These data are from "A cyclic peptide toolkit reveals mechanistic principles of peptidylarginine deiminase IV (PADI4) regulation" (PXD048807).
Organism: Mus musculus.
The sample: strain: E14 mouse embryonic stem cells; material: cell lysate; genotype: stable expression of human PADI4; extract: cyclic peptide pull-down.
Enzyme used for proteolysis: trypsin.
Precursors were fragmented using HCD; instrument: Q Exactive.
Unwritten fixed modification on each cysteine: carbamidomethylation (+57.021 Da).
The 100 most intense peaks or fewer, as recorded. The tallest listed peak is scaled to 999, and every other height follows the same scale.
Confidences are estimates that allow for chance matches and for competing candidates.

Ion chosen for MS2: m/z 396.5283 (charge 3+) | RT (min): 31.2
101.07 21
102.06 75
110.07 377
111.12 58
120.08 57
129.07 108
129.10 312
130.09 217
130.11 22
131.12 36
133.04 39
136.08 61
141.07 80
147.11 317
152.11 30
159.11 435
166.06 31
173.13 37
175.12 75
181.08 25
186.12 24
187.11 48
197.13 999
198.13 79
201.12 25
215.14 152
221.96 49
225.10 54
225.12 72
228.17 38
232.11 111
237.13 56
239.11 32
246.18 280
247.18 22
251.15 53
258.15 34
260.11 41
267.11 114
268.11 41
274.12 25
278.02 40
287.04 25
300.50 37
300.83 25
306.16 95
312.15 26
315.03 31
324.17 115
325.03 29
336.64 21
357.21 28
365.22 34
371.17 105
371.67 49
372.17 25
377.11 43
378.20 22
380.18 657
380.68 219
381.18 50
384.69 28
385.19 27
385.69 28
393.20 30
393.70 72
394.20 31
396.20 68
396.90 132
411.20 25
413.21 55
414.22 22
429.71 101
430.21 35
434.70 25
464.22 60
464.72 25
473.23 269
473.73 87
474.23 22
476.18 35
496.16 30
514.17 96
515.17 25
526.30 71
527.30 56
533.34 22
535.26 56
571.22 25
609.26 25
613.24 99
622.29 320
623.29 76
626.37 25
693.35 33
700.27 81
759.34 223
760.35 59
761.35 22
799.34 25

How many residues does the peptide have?
10 residues long.

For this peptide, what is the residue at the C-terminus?
Lysine, i.e. K.

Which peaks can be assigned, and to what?
y(1) +K = 147.11, y(2) +V = 246.18, y(4) +CE = 535.26, y(5) +S = 622.29, y(6) +H = 759.34, y(6)^2 = 380.18, y(7)^2 +V = 429.71, y(8)^2 +S = 473.23, y(1)-18 = 129.10, y(1)-17 = 130.09, y(2)-18 = 228.17, y(3)-18 = 357.21, y(6)-18^2 = 371.17, y(8)-18^2 = 464.22, b(2)-18 = 225.12, b(3)-18 = 312.15, a(1) = 102.06, a(2) = 215.14, internal-SV-28 = 159.11, internal-LS-28 = 173.13, internal-SV = 187.11, internal-LS = 201.12, internal-HS = 225.10, internal-VH = 237.13, internal-SVH-18 = 306.16, internal-SVH = 324.17, internal-SCE = 377.11, internal-SVHS = 411.20, internal-SCEV = 476.18, internal-HSCE = 514.17, H immonium = 110.07, C(cam) immonium = 133.04, y(1)-18 M+1 = 130.11, y(2) M+1 = 247.18, y(6)-18^2 M+1 = 371.67, y(6)-18^2 M+2 = 372.17, y(6)^2 M+1 = 380.68, y(6)^2 M+2 = 381.18, y(7)^2 M+1 = 430.21, y(8)-18^2 M+1 = 464.72, y(8)^2 M+1 = 473.73, y(8)^2 M+2 = 474.23, internal-HSCE M+1 = 515.17, y(5) M+1 = 623.29, y(6) M+1 = 760.35, y(6) M+2 = 761.35

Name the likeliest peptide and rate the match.
ELSVHSCEVK, probability 99%

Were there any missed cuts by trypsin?
There are none.